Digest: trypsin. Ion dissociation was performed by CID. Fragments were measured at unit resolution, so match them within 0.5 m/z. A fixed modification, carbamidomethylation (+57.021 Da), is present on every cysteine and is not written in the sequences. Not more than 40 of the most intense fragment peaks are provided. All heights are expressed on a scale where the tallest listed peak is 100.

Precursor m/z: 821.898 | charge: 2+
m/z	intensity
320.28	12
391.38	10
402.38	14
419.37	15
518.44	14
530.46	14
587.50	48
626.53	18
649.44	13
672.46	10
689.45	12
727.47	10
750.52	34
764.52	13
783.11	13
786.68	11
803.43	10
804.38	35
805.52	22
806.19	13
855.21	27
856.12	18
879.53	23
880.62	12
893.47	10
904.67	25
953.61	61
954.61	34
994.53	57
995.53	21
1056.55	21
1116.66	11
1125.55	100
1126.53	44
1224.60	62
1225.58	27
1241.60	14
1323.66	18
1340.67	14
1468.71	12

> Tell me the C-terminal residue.
Arginine, symbol R.

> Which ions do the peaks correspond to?
b3: 320.28
a4: 391.38
y3: 402.38
b4: 419.37
b5: 518.44
y4: 530.46
y5: 587.50
b6: 649.44
y6: 750.52
b7: 764.52
y7: 879.53
y7 isotope: 880.62
b8: 893.47
y8: 994.53
y8 isotope: 995.53
b9: 1056.55
y9: 1125.55
y9 isotope: 1126.53
y10: 1224.60
y10 isotope: 1225.58
b11: 1241.60
y11 or b12-NH3: 1323.66
b12: 1340.67
b13: 1468.71

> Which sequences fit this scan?
YGVVVMDEYGQVQR [very high]

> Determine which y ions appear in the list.
y3, y4, y5, y6, y7, y8, y9 and y10.